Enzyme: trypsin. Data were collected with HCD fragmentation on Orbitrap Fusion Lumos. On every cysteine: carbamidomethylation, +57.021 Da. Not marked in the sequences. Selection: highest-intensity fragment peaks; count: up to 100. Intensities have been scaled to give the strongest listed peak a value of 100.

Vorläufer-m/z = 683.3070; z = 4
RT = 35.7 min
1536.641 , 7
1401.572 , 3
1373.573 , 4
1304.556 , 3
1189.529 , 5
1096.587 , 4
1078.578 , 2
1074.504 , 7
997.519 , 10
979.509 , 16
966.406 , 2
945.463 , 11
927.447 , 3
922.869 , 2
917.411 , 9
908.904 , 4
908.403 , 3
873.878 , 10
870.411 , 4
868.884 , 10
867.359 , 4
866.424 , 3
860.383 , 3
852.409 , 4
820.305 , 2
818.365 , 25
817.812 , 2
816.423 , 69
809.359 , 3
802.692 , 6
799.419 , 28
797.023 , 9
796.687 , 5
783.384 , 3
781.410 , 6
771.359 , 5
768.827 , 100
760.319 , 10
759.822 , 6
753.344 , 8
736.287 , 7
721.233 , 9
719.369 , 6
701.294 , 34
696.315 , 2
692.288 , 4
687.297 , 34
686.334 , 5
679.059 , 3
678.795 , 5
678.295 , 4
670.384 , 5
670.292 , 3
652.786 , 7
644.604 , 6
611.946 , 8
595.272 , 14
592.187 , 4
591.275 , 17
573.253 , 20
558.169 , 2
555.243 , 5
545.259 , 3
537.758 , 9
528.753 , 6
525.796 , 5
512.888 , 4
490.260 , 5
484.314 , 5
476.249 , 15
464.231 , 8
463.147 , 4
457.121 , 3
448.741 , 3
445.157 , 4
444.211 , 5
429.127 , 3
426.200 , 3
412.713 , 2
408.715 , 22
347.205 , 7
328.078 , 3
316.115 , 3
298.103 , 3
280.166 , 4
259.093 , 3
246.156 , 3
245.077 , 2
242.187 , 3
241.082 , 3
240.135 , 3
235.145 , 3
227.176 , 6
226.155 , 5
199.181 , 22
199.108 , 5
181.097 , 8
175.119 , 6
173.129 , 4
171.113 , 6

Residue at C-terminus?
It is arginine (R).

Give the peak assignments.
175.119  y1 +R
246.156  y2 +A
347.205  y3 +T
476.249  y4 +E
591.275  y5 +D
719.369  y6 +K
816.423  y7 +P
408.715  y7^2+
945.463  y8 +E
1074.504  y9 +E
537.758  y9^2+
1189.529  y10 +D
595.272  y10^2+
1304.556  y11 +D
652.786  y11^2+
736.287  y12^2+ +S[+79.9663]
817.812  y13^2+ +Y
867.359  y14^2+ +V
966.406  y16^2+ +PT
644.604  y16^3+
227.176  b2 +LL
484.314  b4 +KE
670.384  b6 +GE
799.419  b7 +E
448.741  b8^2+ +P
997.519  b9 +T
1096.587  b10 +V
927.447  y8-18
464.231  y8-18^2+
528.753  y9-18^2+
1373.573  y12-98
687.297  y12-98^2+
1536.641  y13-98
768.827  y13-98^2+
818.365  y14-98^2+
868.884  y15-98^2+
917.411  y16-98^2+
781.410  b7-18
979.509  b9-18
490.260  b9-18^2+
1078.578  b10-18
908.904  b16-98^2+
199.181  a2
679.059  precursor-17^4+
171.113  int. PT-28
181.097  int. PT-18
199.108  int. PT
226.155  int. PK
241.082  int. EE-18
242.187  int. LK
245.077  int. DE
259.093  int. EE
298.103  int. EGE-18
316.115  int. EGE
444.211  int. KEGE
445.157  int. EGEE

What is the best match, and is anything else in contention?
LLKEGEEPTVYS[+79.9663]DDEEPKDETAR - very strong, 99%

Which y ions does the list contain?
y1, y2, y3, y4, y5, y6, y7, y8, y9, y10, y11, y12, y13, y14 and y16.